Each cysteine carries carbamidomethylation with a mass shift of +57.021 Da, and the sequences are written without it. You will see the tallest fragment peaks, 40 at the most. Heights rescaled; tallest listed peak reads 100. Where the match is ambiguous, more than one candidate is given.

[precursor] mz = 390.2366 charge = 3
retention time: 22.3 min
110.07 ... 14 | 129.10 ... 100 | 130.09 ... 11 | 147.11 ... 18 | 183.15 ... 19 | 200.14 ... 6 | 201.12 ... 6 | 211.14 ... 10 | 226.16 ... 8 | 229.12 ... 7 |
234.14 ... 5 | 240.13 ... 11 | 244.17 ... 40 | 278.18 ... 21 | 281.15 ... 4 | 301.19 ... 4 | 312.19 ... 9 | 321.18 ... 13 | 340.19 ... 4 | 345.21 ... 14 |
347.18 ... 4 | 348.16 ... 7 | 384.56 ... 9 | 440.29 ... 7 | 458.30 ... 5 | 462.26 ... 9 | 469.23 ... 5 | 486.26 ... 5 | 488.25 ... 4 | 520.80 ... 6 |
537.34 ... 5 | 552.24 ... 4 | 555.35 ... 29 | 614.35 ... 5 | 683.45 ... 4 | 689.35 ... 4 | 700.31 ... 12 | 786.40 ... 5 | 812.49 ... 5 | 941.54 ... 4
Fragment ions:
m/z 147.11: y1
m/z 244.17: y2
m/z 345.21: y3
m/z 555.35: y5
m/z 278.18: y5^2+
m/z 683.45: y6
m/z 812.49: y7
m/z 941.54: y8
m/z 520.80: y9^2+
m/z 486.26: b4
m/z 614.35: b5
m/z 129.10: y1-18
m/z 130.09: y1-17
m/z 226.16: y2-18
m/z 440.29: y4-18
m/z 537.34: y5-18
m/z 462.26: y8-18^2+
m/z 211.14: b2-17
m/z 340.19: b3-17
m/z 469.23: b4-17
m/z 384.56: precursor-17^3+
m/z 201.12: int VE-28
m/z 229.12: int VE
m/z 312.19: int PLT
Sequence: KVEEKPLTPK
Confidence: 0.99
PTMs: none | Chemical formula: C53H93N13O16 | Error: +1.4 ppm | Bonds covered: 8 of 9 | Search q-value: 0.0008 | Neutral mass: 1167.688 Da | Residues the ladder does not order: P6-L7

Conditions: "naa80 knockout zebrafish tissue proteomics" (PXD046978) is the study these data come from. Sample organism: Danio rerio. The sample: material: gut; genotype: wild type. The sample was digested using trypsin. Mass spectrometer Orbitrap Exploris 480, fragmentation HCD.